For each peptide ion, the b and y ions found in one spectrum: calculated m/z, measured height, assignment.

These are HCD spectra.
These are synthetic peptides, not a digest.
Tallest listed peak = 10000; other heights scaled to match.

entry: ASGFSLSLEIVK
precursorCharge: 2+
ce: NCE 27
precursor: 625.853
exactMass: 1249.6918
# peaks
147.113 = 1100 <y1>
159.076 = 2300 <b2>
216.098 = 800 <b3>
246.181 = 1100 <y2>
359.265 = 700 <y3>
363.166 = 1200 <b4>
444.774 = 200 <y8²⁺>
450.198 = 700 <b5>
488.308 = 900 <y4>
518.308 = 600 <y9²⁺>
546.819 = 300 <y10²⁺>
563.282 = 400 <b6>
590.335 = 500 <y11²⁺>
601.392 = 1300 <y5>
688.424 = 6099 <y6>
801.508 = 3799 <y7>
888.540 = 10000 <y8>
892.441 = 200 <b9>
1005.525 = 100 <b10>
1035.609 = 1200 <y9>
1092.630 = 3201 <y10>
1179.662 = 300 <y11>

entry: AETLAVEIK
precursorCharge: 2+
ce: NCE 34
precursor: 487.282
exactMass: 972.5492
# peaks
147.113 = 3828 <y1>
201.087 = 9751 <b2>
260.197 = 6421 <y2>
302.135 = 2964 <b3>
336.718 = 370 <y6²⁺>
389.239 = 4692 <y3>
415.219 = 864 <b4>
488.308 = 4075 <y4>
559.345 = 10000 <y5>
672.429 = 3333 <y6>
773.477 = 5801 <y7>

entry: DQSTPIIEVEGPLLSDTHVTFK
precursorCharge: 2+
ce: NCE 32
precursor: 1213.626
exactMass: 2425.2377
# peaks
147.113 = 2000 <y1>
244.093 = 7998 <b2>
294.181 = 1400 <y2>
331.125 = 1000 <b3>
395.229 = 2400 <y3>
432.173 = 2200 <b4>
494.297 = 2000 <y4>
631.356 = 2000 <y5>
642.309 = 1400 <b6>
732.404 = 4199 <y6>
847.431 = 1600 <y7>
934.463 = 3401 <y8>
998.044 = 2600 <y18²⁺>
1047.547 = 2800 <y9>
1257.684 = 5200 <y11>
1314.705 = 10000 <y12>
1443.748 = 5801 <y13>
1542.816 = 3401 <y14>
1671.859 = 5200 <y15>
1995.080 = 2800 <y18>

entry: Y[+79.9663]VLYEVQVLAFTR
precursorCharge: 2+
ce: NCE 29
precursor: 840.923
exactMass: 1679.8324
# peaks
175.119 = 600 <y1>
276.167 = 600 <y2>
343.105 = 8599 <b2>
423.235 = 2300 <y3>
456.189 = 3999 <b3>
494.272 = 3501 <y4>
607.356 = 4600 <y5>
706.425 = 2400 <y6>
748.295 = 900 <b5>
834.483 = 7100 <y7>
933.552 = 7300 <y8>
1062.594 = 9302 <y9>
1225.658 = 10000 <y10>
1338.742 = 2800 <y11>

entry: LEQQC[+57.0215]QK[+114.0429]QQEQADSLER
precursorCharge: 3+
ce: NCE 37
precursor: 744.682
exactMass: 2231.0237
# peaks
175.119 = 4700 <y1>
243.134 = 2800 <b2>
304.162 = 1300 <y2>
371.193 = 2600 <b3>
417.246 = 1000 <y3>
499.251 = 1200 <b4>
504.278 = 10000 <y4>
515.243 = 300 <b7²⁺>
602.284 = 700 <y10²⁺>
619.305 = 4800 <y5>
659.282 = 1000 <b5>
690.342 = 7100 <y6>
787.340 = 600 <b6>
818.400 = 5200 <y7>
947.443 = 4900 <y8>
1075.501 = 3301 <y9>
1203.560 = 2100 <y10>
1445.698 = 500 <y11>

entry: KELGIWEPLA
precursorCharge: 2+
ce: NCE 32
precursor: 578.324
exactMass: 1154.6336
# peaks
203.139 = 1400 <y2>
258.145 = 500 <b2>
300.192 = 6099 <y3>
364.211 = 400 <b6²⁺>
371.229 = 900 <b3>
428.250 = 500 <b4>
428.732 = 700 <b7²⁺>
429.234 = 700 <y4>
477.258 = 700 <b8²⁺>
541.334 = 3201 <b5>
727.414 = 2500 <b6>
856.456 = 10000 <b7>
953.509 = 300 <b8>
1066.593 = 200 <b9>

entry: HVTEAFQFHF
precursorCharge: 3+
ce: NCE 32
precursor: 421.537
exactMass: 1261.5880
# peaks
166.086 = 500 <y1>
237.135 = 10000 <b2>
303.145 = 10000 <y2>
338.182 = 2600 <b3>
450.214 = 3000 <y3>
467.225 = 5200 <b4>
538.262 = 7700 <b5>
578.272 = 1801 <y4>
725.341 = 1300 <y5>

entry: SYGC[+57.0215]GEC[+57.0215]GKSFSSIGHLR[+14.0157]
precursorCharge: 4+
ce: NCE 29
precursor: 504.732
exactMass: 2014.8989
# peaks
189.135 = 1100 <y1>
220.142 = 800 <y3²⁺>
248.653 = 1300 <y4²⁺>
251.103 = 2800 <b2>
302.219 = 800 <y2>
305.195 = 900 <y5²⁺>
308.124 = 500 <b3>
348.711 = 800 <y6²⁺>
392.227 = 1200 <y7²⁺>
439.278 = 1400 <y3>
454.903 = 600 <y12³⁺>
465.761 = 500 <y8²⁺>
496.299 = 8198 <y4>
509.277 = 600 <y9²⁺>
516.924 = 2800 <y14³⁺>
570.268 = 3501 <y15³⁺>
573.325 = 500 <y10²⁺>
589.275 = 10000 <y16³⁺>
601.836 = 1700 <y11²⁺>
609.383 = 1700 <y5>
643.630 = 600 <y17³⁺>
681.851 = 4199 <y12²⁺>
696.415 = 1899 <y6>
746.372 = 1000 <y13²⁺>
774.883 = 9902 <y14²⁺>
783.447 = 2700 <y7>
883.409 = 200 <y16²⁺>
930.516 = 800 <y8>
1017.548 = 1400 <y9>

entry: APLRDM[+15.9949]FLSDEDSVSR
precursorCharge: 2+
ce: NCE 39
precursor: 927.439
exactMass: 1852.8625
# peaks
169.097 = 2200 <b2>
175.119 = 3999 <y1>
262.151 = 1100 <y2>
282.181 = 300 <b3>
361.219 = 600 <y3>
438.282 = 1100 <b4>
448.251 = 10000 <y4>
553.309 = 1801 <b5>
563.278 = 1801 <y5>
692.321 = 4700 <y6>
807.348 = 1000 <y7>
847.413 = 500 <b7>
894.380 = 2000 <y8>
1007.464 = 1200 <y9>
1154.532 = 1500 <y10>
1162.556 = 300 <b10>

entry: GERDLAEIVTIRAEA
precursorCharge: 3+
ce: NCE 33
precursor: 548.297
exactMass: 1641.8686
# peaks
321.664 = 100 <b6²⁺>
330.687 = 200 <y6²⁺>
343.172 = 100 <b3>
380.222 = 200 <y7²⁺>
386.185 = 600 <b7²⁺>
442.727 = 300 <b8²⁺>
446.236 = 1000 <y4>
458.199 = 300 <b4>
542.785 = 200 <b10²⁺>
559.320 = 2400 <y5>
642.321 = 1700 <b6>
660.367 = 10000 <y6>
677.378 = 300 <b12²⁺>
712.896 = 200 <b13²⁺>
759.436 = 5298 <y7>
771.363 = 9702 <b7>
777.418 = 400 <b14²⁺>
872.520 = 700 <y8>
884.447 = 4199 <b8>
983.516 = 600 <b9>
1001.563 = 200 <y9>